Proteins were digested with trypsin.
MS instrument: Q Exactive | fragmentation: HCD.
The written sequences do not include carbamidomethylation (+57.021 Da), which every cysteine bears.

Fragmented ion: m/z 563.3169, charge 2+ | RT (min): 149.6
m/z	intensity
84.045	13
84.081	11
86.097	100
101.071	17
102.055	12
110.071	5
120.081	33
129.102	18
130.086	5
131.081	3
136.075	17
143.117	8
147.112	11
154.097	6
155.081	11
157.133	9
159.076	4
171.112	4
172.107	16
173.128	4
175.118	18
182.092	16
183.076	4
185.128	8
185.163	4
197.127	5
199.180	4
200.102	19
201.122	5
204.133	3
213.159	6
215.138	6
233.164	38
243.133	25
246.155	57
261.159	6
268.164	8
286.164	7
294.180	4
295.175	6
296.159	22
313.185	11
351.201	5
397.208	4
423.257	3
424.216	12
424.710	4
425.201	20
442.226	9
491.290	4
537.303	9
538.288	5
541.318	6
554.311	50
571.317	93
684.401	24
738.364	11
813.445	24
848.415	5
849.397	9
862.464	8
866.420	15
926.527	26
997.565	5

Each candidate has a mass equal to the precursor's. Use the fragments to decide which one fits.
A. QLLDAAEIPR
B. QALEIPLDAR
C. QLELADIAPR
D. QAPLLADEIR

Best fit: B

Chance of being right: 99%
Peaks accounted for:
| m/z | ion |
|---|---|
| 84.045 | imm(E-18) |
| 86.097 | imm(L/I) |
| 101.071 | a_1 |
| 102.055 | imm(E) |
| 157.133 | int AL-28 |
| 172.107 | a_2 |
| 175.118 | y_1 |
| 182.092 | b_2-18 |
| 183.076 | b_2-17 |
| 185.128 | int AL |
| 200.102 | b_2 |
| 215.138 | int LE-28 |
| 243.133 | int LE |
| 246.155 | y_2 |
| 286.164 | y_5(2+) |
| 295.175 | b_3-18 |
| 296.159 | b_3-17 |
| 313.185 | b_3 |
| 397.208 | int PLDA |
| 424.216 | b_4-18 |
| 425.201 | b_4-17 |
| 442.226 | b_4 |
| 537.303 | b_5-18 |
| 538.288 | b_5-17 |
| 554.311 | parent-18(2+) |
| 571.317 | y_5 |
| 684.401 | y_6 |
| 813.445 | y_7 |
| 862.464 | b_8-18 |
| 926.527 | y_8 |
| 997.565 | y_9 |